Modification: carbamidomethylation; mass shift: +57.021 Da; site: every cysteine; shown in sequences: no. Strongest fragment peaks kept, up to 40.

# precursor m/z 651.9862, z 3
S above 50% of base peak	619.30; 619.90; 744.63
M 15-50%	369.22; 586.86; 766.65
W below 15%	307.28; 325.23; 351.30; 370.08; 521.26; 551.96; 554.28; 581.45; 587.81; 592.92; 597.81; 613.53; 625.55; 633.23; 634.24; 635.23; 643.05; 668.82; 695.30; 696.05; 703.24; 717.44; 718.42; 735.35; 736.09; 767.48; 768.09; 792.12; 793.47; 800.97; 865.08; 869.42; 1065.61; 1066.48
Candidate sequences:
1. RVS[Phospho]PVPFQSGRIT[Phospho]PPR [very likely, 90%]
2. RVS[Phospho]PVPFQS[Phospho]GRITPPR [long shot, 5%]
Same sequence; the site is what is uncertain.
Modified residues: phosphorylation on S3 and phosphorylation on T13
Monoisotopic mass: 1952.9387 Da
Matched intensity: 40%
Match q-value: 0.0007
Protein: Mitogen-activated protein kinase kinase kinase 1 (Map3k1, P53349)
Residues: 268-283
Measured neutral mass: 1952.937 Da
Order not fixed by the main ion series: R1-S3, P4-I12, P14-R16
Peak labels, taking the likeliest candidate:
b3-H3PO4	325.23
y3	369.22
y3 iso1	370.08
b5-H3PO4	521.26
b11-H3PO4(2+)	597.81
b12(2+)	703.24
y13-H3PO4(2+)	717.44
b13-H3PO4(2+)	744.63
y13(2+)	766.65
b13(2+)	793.47

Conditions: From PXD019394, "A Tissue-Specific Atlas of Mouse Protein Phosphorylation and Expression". Organism(s): Mus musculus. Conditions of this sample: run type: fraction series; material: testis; extract: phosphopeptides, SCX-IMAC enrichment; fraction: 9. The digestion used trypsin. For these measurements the instrument was LTQ Orbitrap and fragmentation was done by CID. Fragments were measured at unit resolution, so match them within 0.5 m/z.